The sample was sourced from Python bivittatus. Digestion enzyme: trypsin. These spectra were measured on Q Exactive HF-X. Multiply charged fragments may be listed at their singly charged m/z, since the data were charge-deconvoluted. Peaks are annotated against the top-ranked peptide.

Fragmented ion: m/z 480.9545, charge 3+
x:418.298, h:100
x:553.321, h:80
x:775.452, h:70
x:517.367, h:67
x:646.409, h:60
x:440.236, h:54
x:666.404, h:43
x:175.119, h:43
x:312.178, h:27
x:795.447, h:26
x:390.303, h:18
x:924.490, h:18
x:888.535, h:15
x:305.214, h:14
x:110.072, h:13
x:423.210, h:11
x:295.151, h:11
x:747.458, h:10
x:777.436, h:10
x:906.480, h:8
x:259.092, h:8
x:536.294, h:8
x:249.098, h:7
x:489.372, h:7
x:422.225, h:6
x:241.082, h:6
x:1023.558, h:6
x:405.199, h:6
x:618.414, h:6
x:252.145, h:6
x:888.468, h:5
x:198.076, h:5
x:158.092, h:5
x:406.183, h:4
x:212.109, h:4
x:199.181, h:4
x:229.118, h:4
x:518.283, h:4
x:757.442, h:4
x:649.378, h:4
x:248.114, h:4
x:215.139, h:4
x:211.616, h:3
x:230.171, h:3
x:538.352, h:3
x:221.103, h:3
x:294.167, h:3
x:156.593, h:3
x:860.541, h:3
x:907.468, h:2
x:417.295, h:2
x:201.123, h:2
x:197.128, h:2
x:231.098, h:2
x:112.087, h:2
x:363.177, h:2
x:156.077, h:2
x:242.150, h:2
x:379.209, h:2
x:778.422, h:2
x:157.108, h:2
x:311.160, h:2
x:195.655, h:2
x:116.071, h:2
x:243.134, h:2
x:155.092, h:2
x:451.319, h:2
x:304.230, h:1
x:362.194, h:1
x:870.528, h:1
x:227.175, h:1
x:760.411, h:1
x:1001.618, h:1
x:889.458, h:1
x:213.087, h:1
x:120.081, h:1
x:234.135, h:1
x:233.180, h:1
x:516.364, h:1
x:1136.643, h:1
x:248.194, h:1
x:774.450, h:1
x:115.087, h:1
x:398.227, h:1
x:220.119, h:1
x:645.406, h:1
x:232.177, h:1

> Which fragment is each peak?
m/z 175.12: y1 +R
m/z 312.18: y2 +H
m/z 156.59: y2++
m/z 440.24: y3 +Q
m/z 553.32: y4 +L
m/z 666.40: y5 +L
m/z 795.45: y6 +E
m/z 398.23: y6++
m/z 924.49: y7 +E
m/z 1023.56: y8 +V
m/z 418.30: b1 +(+304.21)-L
m/z 517.37: b2 +V
m/z 646.41: b3 +E
m/z 775.45: b4 +E
m/z 888.54: b5 +L
m/z 1001.62: b6 +L
m/z 157.11: y1-H2O
m/z 158.09: y1-NH3
m/z 294.17: y2-H2O
m/z 295.15: y2-NH3
m/z 422.23: y3-H2O
m/z 423.21: y3-NH3
m/z 212.11: y3-NH3++
m/z 536.29: y4-NH3
m/z 649.38: y5-NH3
m/z 777.44: y6-H2O
m/z 778.42: y6-NH3
m/z 906.48: y7-H2O
m/z 907.47: y7-NH3
m/z 757.44: b4-H2O
m/z 870.53: b5-H2O
m/z 390.30: a1
m/z 489.37: a2
m/z 618.41: a3
m/z 747.46: a4
m/z 860.54: a5
m/z 199.18: int. LL-CO
m/z 201.12: int. VE-CO
m/z 215.14: int. EL-CO
m/z 227.18: int. LL
m/z 229.12: int. VE
m/z 231.10: int. EE-CO
m/z 241.08: int. EE-H2O
m/z 242.15: int. LQ
m/z 243.13: int. EL
m/z 259.09: int. EE
m/z 379.21: int. LQH
m/z 110.07: Imm-H
m/z 112.09: Imm-R-NH3
m/z 305.21: cleaved tag

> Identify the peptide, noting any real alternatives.
(+304.21)-LVEELLQHR, 99%

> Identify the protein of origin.
Rho family-interacting cell polarization regulator 1 (RIPOR1, A0A9F2RB80), residues 797 to 805.

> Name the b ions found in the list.
b1, b2, b3, b4, b5 and b6.